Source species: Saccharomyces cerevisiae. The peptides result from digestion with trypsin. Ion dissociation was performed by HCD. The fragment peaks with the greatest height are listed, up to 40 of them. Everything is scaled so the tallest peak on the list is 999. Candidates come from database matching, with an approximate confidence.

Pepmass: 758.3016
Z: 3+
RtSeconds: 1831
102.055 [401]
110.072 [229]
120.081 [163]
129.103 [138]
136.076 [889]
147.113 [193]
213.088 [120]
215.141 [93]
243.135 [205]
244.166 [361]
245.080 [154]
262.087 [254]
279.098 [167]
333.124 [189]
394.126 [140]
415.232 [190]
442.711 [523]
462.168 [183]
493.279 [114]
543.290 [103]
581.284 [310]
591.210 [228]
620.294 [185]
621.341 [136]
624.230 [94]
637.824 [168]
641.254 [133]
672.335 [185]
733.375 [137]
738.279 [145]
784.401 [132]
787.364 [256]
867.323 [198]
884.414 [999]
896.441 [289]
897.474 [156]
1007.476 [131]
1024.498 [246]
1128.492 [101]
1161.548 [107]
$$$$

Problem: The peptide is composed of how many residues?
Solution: 19 residues in total.

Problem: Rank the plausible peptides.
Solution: NM[+15.9949]AEEFEYDDEPDEQGNPK
Assignment confidence: near certain

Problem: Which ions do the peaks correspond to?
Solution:
102.055,immonium E
120.081,immonium F
129.103,y1-H2O
136.076,immonium Y
147.113,y1
213.088,int. PD
244.166,y2
245.080,int. DE
262.087,b2
279.098,int. YD
333.124,b3
394.126,int. YDD
415.232,y4
442.711,y8++
462.168,b4
543.290,y5
591.210,b5
641.254,int. PDEQGN
672.335,y6
738.279,b6
787.364,y7
867.323,b7
884.414,y8
1128.492,y10

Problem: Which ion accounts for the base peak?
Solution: The ion observed at m/z 884.414 is y8. It represents the last 8 residues (PDEQGNPK), charge 1+.